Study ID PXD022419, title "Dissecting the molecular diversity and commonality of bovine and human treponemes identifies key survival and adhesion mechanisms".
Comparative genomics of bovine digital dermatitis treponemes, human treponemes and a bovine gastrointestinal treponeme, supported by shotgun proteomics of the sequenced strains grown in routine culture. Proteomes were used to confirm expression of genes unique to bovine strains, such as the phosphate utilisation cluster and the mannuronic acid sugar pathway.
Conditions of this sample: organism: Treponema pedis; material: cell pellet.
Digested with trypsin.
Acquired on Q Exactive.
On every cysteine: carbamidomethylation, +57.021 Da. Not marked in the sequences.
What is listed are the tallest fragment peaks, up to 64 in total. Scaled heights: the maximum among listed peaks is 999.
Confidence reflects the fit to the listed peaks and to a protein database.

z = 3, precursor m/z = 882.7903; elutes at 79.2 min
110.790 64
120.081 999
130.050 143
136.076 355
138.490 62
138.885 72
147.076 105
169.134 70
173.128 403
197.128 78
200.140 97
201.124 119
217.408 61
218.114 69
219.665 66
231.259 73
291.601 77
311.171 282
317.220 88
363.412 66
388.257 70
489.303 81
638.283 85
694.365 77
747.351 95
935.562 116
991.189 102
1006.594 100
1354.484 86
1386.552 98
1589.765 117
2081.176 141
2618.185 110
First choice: TVPVNMSLGGSYGTEFAFSVLTAAVK
Posterior probability: 60%
Next best: nothing close
Neutral mass: 2645.349 Da
Peak labels: 317.220 (y(3)) | 388.257 (y(4)) | 489.303 (y(5)) | 935.562 (y(9)) | 1006.594 (y(10)) | 201.124 (b(2)) | 173.128 (a(2)) | 169.134 (int. VP-CO) | 197.128 (int. VP) | 311.171 (int. PVN) | 120.081 (immonium F) | 136.076 (immonium Y)